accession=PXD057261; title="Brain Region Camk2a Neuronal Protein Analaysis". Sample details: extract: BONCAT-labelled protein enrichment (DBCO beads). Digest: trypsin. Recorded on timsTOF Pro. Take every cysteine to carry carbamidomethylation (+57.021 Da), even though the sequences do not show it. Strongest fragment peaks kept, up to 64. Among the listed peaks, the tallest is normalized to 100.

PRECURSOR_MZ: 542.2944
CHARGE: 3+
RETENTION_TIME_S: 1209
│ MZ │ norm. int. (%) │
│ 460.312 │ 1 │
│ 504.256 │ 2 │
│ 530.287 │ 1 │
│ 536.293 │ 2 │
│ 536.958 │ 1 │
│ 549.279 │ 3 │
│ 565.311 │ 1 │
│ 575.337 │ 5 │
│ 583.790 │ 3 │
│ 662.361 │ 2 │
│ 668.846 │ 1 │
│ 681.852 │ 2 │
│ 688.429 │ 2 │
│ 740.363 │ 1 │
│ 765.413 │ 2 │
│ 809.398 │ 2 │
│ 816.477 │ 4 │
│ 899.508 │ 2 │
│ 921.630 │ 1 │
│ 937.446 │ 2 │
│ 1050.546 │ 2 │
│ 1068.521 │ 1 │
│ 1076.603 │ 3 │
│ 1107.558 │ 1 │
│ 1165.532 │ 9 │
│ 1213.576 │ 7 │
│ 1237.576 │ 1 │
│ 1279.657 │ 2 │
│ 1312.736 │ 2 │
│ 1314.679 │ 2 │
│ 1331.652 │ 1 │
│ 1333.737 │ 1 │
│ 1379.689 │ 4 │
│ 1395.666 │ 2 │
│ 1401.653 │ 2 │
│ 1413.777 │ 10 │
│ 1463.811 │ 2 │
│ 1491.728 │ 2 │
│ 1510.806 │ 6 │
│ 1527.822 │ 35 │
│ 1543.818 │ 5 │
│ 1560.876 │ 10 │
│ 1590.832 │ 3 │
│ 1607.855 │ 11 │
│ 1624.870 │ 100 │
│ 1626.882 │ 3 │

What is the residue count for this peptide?
A total of 14 residues.

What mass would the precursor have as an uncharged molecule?
From (m/z − 1.00728) × 3 we get 1623.861 Da.

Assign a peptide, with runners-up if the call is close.
PNTVHLM(+15.99)QLDITVK
Assignment confidence: 99%
Alternative assignments: nothing close

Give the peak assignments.
460.312 y4
575.337 y5
688.429 y6
816.477 y7
1076.603 y9
1312.736 y11
1413.777 y12
1527.822 y13
549.279 b5
662.361 b6
809.398 b7
937.446 b8
1050.546 b9
1379.689 b12
530.287 y9-NH3²⁺
1510.806 y13-NH3
681.852 b12-NH3²⁺
536.293 precursor-H2O³⁺
1624.870 precursor

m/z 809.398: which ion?
At m/z 809.398: b7, corresponding to the first 7 residues (PNTVHLM), charge 1+.